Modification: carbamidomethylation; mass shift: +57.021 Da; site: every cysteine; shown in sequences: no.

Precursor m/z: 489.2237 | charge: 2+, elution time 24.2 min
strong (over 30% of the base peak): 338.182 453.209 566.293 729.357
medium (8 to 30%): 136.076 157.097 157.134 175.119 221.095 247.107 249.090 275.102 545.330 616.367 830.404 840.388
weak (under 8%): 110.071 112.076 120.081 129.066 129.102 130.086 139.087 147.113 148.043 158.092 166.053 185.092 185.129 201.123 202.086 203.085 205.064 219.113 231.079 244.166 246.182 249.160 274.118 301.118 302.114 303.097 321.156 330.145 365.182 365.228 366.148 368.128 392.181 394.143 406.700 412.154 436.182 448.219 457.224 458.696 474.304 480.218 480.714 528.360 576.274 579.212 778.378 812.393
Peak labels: 338.182: y2 | 729.357: y5 | 566.293: y4 | 453.209: y3 | 249.090: b2 | 136.076: imm. Y | 830.404: y6 | 221.095: a2 | 175.119: y1 | 412.154: b3 | 321.156: y2-17 | 406.700: y6-18^2 | 231.079: b2-18 | 365.182: y5^2 | 185.092: b2-64 | 436.182: y3-17 | 480.714: parent-17^2 | 394.143: b3-18 | 480.218: parent-18^2 | 158.092: y1-17 | 812.393: y6-18 | 457.224: parent-64^2 | 392.181: internal-YID
Sequence: M(ox)TYIDYR
Match confidence: 0.99
PTMs: oxidation on M1
Calculated monoisotopic mass: 976.4324 Da
Precursor mass error: +0.4 ppm
Explained intensity: 63%
Backbone bonds with an ion: 6 of 6
Neutral mass: 976.433 Da

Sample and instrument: Protease used: trypsin. Fragmentation: HCD; instrument: Orbitrap Exploris 480.